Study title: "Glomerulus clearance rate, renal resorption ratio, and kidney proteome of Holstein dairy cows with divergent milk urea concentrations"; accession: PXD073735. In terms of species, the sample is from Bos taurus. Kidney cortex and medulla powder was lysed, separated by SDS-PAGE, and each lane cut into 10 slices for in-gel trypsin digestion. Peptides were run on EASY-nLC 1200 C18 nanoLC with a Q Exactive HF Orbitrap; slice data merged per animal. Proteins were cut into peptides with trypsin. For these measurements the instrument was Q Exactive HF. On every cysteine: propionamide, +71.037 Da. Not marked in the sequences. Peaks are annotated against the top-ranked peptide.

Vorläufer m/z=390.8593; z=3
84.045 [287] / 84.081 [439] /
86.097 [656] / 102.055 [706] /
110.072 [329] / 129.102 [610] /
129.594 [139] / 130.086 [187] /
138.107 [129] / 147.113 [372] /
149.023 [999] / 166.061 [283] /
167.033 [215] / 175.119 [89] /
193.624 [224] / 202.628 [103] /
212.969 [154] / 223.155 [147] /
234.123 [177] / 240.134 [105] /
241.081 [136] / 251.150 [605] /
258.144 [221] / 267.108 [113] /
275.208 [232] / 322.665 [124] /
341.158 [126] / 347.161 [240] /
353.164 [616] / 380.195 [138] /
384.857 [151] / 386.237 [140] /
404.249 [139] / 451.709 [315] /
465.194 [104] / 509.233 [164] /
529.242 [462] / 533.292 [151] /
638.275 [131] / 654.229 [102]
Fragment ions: 147.113 is y1+ +K; 275.208 is y2+ +K; 138.107 is y2++; 404.249 is y3+ +E; 202.628 is y3++; 533.292 is y4+ +E; 529.242 is y8++; 353.164 is y8+++; 251.150 is b2+ +LH; 380.195 is b3+ +E; 509.233 is b4+ +E; 638.275 is b5+ +E; 129.102 is y1-H2O+; 130.086 is y1-NH3+; 129.594 is y2-NH3++; 386.237 is y3-H2O+; 193.624 is y3-H2O++; 258.144 is y4-H2O++; 322.665 is y5-H2O++; 451.709 is y7-H2O++; 223.155 is a2+; 384.857 is precursor-H2O+++; 267.108 is internal HE; 84.045 is imm E-H2O; 84.081 is imm K-NH3; 86.097 is imm L/I; 102.055 is imm E; 110.072 is imm H
Proposed peptides:
  LHEEEEEKK, 99%
Mods: none
Elemental formula: C49H79N13O20
Precursor mass error: -0.3 ppm
Share of listed intensity explained: 75%
Backbone bonds with an ion: 8 of 8
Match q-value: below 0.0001
Order taken from the database: none